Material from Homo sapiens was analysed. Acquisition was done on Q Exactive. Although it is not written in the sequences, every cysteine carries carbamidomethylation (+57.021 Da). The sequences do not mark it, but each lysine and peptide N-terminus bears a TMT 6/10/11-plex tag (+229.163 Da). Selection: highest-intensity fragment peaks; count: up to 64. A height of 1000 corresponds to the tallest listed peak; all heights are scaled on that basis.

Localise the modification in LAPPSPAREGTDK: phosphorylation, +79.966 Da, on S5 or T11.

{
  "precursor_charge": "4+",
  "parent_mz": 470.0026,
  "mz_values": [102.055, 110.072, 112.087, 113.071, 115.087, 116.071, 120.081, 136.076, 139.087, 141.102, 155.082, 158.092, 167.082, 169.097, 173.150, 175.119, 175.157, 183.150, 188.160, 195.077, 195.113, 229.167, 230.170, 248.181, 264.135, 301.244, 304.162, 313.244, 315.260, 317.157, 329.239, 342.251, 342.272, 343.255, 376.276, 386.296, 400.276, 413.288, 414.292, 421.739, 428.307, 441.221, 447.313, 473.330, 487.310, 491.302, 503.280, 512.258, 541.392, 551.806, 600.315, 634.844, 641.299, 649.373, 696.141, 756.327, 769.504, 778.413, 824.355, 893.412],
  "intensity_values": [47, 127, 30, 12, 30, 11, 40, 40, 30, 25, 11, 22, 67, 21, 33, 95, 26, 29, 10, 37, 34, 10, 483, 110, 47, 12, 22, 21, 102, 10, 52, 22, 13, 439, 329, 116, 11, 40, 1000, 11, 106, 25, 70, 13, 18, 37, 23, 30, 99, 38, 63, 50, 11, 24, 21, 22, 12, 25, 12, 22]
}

Checked against y8++ at 551.806, y4+ at 649.373 and y5+ at 778.413: S5 fits, no fit for T11. The residue carrying it is S5: LAPPS(+79.97)PAREGTDK.

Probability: 99%
Fragment annotation:
y1+: 376.276
y2+: 491.302
y4+: 649.373
y5+: 778.413
y7++: 503.280
y8++: 551.806
y12+++: 512.258
b1+: 343.255
b2+: 414.292
y10-H3PO4++: 634.844
a1+: 315.260
a2+: 386.296
int AP-CO: 141.102
int AP: 169.097
int PP: 195.113
imm(E): 102.055
imm(R-NH3): 112.087
tag ion: 230.170